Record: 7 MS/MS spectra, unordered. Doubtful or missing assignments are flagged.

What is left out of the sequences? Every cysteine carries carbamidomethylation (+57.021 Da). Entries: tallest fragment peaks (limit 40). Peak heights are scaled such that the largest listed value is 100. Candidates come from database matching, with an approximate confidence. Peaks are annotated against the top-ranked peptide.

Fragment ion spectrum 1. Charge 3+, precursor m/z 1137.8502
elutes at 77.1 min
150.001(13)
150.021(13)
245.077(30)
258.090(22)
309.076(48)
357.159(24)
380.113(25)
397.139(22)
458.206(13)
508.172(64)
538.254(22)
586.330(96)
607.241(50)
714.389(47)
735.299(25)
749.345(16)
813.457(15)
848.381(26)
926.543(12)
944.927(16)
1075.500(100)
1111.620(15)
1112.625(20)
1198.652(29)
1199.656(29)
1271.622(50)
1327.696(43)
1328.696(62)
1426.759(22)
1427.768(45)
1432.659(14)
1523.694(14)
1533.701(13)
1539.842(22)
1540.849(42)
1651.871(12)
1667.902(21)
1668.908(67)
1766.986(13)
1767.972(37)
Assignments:
y10++ 538.25
y7+ 749.35
y17++ 944.93
y10+ 1075.50
y12+ 1271.62
b13+ 1523.69
Peptide matches:
* NLCSSLCVDPYLTPCVTCPVPTQSGQENSK (confidence 60%)
* another sequence or form (confidence 40%)
Precursor neutral mass: 3410.529 Da

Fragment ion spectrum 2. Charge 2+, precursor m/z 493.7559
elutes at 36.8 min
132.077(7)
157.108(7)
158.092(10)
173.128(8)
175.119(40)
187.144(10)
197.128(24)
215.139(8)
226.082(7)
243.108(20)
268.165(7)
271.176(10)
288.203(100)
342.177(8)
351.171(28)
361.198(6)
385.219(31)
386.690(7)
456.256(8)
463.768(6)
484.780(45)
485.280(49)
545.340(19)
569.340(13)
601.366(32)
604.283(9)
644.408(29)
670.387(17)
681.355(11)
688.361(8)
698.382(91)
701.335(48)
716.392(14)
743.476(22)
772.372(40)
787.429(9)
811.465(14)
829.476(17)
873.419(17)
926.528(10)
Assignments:
y1-H2O+ 157.11
y1-NH3+ 158.09
y1+ 175.12
a2+ 187.14
b2-H2O+ 197.13
b2+ 215.14
b3-H2O+ 268.17
y5++ 351.17
y2+ 361.20
y6++ 386.69
y4+ 604.28
y5+ 701.34
y6+ 772.37
y7+ 873.42
Peptide matches:
* LTAPNEWR (confidence 99%)
PTMs: none
Molecular formula: C44H67N13O13
Calculated monoisotopic mass: 985.4981 Da
Mass error: -0.9 ppm
Matched intensity: 30%
Protein match: FYVE, RhoGEF and PH domain-containing protein 5 (FGD5, Q6ZNL6)
Protein positions: 15-22
Precursor neutral mass: 985.497 Da

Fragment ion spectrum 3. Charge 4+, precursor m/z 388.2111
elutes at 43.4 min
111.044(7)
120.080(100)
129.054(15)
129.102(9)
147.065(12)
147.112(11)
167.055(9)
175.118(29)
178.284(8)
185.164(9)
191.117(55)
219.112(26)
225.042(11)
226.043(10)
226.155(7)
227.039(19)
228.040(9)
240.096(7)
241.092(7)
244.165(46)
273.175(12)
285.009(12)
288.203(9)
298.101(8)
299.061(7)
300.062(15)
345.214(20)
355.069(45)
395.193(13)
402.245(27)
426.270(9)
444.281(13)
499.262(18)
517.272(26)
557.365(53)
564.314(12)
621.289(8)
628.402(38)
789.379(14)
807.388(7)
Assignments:
imm F 120.08
y1+ 175.12
a2+ 191.12
b2+ 219.11
y2+ 288.20
b8-H2O++ 395.19
y4+ 402.25
y5-H2O+ 499.26
y5+ 517.27
b6+ 621.29
b8-H2O+ 789.38
b8+ 807.39
Peptide matches:
* AFGHHAVSLLDGGLR (confidence 99%)
PTMs: none
Molecular formula: C69H108N22O19
Calculated monoisotopic mass: 1548.8161 Da
Mass error: -0.5 ppm
Matched intensity: 43%
Protein match: 3-mercaptopyruvate sulfurtransferase (MPST, P25325)
Protein positions: 119-133
Precursor neutral mass: 1548.815 Da

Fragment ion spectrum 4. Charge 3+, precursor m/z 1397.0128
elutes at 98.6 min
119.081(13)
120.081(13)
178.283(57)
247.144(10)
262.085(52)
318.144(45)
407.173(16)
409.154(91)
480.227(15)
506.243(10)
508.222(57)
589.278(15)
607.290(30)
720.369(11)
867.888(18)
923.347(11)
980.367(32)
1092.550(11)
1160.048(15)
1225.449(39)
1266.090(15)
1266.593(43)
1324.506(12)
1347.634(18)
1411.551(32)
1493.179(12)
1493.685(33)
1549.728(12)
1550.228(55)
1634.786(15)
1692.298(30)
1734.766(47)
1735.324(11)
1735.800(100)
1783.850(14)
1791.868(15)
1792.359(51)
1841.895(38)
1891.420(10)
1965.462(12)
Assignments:
imm F 120.08
int FV 247.14
b2+ 262.09
int CFV 407.17
b3+ 409.15
a4+ 480.23
int CFVV 506.24
b4+ 508.22
b5-H2O+ 589.28
b5+ 607.29
b6+ 720.37
y16++ 867.89
y8+ 923.35
y9+ 980.37
y21++ 1160.05
y11+ 1225.45
y23++ 1266.09
y23++ isotope 1266.59
y12+ 1324.51
y24++ 1347.63
y13+ 1411.55
y26++ 1493.18
y26++ isotope 1493.69
y27++ 1549.73
y29++ 1634.79
y16+ 1734.77
y31++ 1735.32
y32++ 1791.87
y32++ isotope 1792.36
Peptide matches:
* TCFVVLSNGILYQYPDRTDVIPLLSVNMGGEQCGGCR (confidence 90%)
PTMs: only the fixed ones
Molecular formula: C180H286N50O57S4
Calculated monoisotopic mass: 4187.9901 Da
Mass error: +6.3 ppm
Matched intensity: 66%
Protein match: Pleckstrin homology domain-containing family M member 2 (PLEKHM2, Q8IWE5)
Protein positions: 794-830
Precursor neutral mass: 4188.017 Da

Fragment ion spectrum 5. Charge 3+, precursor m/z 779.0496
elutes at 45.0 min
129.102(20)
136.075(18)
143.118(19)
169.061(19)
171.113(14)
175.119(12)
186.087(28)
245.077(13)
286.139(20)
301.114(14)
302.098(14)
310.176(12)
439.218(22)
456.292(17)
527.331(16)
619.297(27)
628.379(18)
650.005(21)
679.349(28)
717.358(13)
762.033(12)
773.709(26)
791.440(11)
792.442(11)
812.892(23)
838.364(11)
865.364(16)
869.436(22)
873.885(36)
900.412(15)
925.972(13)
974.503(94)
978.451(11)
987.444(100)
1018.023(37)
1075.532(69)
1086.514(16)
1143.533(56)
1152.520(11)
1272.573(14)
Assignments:
b2-NH3+ 169.06
y1+ 175.12
b2+ 186.09
b3+ 301.11
y5+ 619.30
b12++ 679.35
y18+++ 717.36
y13++ 812.89
y7+ 865.36
y14++ 869.44
y15++ 925.97
y16++ 974.50
y8+ 978.45
y17++ 1018.02
y18++ 1075.53
Peptide matches:
* GQDSPLLQRPQHLMDQGQMR (confidence 99%)
PTMs: none
Molecular formula: C96H159N33O31S2
Calculated monoisotopic mass: 2334.1321 Da
Mass error: -2.2 ppm
Matched intensity: 44%
Protein match: Brefeldin A-inhibited guanine nucleotide-exchange protein 3 (ARFGEF3, Q5TH69)
Protein positions: 2058-2077
Precursor neutral mass: 2334.127 Da

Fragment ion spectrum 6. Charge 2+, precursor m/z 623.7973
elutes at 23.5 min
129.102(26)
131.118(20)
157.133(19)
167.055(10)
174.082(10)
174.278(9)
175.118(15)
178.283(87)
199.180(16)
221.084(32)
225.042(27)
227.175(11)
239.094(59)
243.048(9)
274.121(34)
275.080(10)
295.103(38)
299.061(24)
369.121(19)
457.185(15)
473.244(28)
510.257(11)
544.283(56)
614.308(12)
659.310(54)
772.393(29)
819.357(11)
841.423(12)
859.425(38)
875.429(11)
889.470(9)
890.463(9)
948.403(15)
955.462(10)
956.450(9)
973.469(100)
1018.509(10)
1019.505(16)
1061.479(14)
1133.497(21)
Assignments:
y1+ 175.12
b2+ 274.12
int CN 275.08
b4-H2O+ 457.19
y4+ 473.24
y5+ 544.28
y6+ 659.31
y7+ 772.39
y8+ 859.43
y9-H2O+ 955.46
y9-NH3+ 956.45
y9+ 973.47
y10+ 1133.50
Peptide matches:
* ICNSLDAPNSR (confidence 99%)
PTMs: only the fixed ones
Molecular formula: C49H83N17O19S
Calculated monoisotopic mass: 1245.5772 Da
Mass error: +2.3 ppm
Matched intensity: 44%
Protein match: Netrin receptor UNC5B (UNC5B, Q8IZJ1)
Protein positions: 866-876
Precursor neutral mass: 1245.580 Da

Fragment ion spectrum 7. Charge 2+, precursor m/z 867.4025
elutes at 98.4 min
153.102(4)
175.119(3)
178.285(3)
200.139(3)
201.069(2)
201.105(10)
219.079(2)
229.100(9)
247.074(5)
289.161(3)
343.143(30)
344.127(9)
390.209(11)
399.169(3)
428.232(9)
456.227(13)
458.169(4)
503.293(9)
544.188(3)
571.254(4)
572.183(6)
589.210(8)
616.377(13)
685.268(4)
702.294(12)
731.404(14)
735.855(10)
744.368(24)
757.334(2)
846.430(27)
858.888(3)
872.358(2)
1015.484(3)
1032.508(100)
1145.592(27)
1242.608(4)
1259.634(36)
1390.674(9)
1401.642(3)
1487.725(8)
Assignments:
y1+ 175.12
int PM-CO 201.11
a2+ 219.08
int PM 229.10
b2+ 247.07
y2+ 289.16
int PMN 343.14
b3+ 344.13
y3+ 390.21
int PMNI 456.23
int DPMN 458.17
y4+ 503.29
b5-NH3+ 572.18
b5+ 589.21
y5+ 616.38
b6-NH3+ 685.27
b6+ 702.29
y6+ 731.40
y12-NH3++ 735.86
y12++ 744.37
int PMNIWD 757.33
y7+ 846.43
precursor-NH3++ 858.89
y8-NH3+ 1015.48
y8+ 1032.51
y9+ 1145.59
y10-NH3+ 1242.61
y10+ 1259.63
y11+ 1390.67
y12+ 1487.73
Peptide matches:
* MDPMNIWDDIITNR (confidence 99%)
PTMs: none
Molecular formula: C74H116N20O24S2
Calculated monoisotopic mass: 1732.7913 Da
Mass error: -0.5 ppm
Matched intensity: 92%
Protein match: DNA-dependent protein kinase catalytic subunit (PRKDC, P78527)
Protein positions: 3173-3186
Precursor neutral mass: 1732.790 Da

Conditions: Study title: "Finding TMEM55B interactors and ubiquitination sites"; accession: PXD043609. Sample from Homo sapiens. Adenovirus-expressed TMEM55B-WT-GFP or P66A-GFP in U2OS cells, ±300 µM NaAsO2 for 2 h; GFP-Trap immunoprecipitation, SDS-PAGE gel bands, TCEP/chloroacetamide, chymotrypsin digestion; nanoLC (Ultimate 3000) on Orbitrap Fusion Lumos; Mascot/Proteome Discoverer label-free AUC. Recorded for this sample: strain: U2OS; material: cells; genotype: overexpression of TMEM55B-GFP; extract: GFP immunoprecipitation, gel bands. Recorded with HCD fragmentation (instrument: Orbitrap Fusion Lumos).